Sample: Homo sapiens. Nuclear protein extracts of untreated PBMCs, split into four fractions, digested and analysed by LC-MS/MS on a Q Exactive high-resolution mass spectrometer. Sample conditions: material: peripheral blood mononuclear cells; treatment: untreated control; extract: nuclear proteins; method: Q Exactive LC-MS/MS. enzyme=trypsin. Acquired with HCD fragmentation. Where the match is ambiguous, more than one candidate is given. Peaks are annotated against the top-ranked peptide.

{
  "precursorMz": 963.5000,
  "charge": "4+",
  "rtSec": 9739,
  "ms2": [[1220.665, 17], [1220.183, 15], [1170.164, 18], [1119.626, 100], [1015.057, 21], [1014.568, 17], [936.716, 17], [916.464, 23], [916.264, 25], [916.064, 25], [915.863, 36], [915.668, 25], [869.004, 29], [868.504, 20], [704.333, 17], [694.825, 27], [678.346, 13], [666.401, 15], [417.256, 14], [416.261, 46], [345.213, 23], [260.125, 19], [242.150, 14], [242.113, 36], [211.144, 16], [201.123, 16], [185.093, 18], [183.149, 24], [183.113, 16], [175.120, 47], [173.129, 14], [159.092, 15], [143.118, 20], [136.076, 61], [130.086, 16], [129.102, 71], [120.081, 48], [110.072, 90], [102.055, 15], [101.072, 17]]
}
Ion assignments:
mz,ion
175.120,y1 +R
416.261,y4 +LAG
666.401,y12^2+
868.504,y16^2+
1119.626,y20^2+
242.150,internal-LAG
102.055,Imm-E
110.072,Imm-H
136.076,Imm-Y
869.004,y16^2+ isotope
Possible identities:
- [Acetyl]-TTGIVMDSGDGVTHTVPIYEGYALPHAILRLDLAGR (prob. 60%)
- none of these (prob. 40%)
Measured neutral mass: 3849.971 Da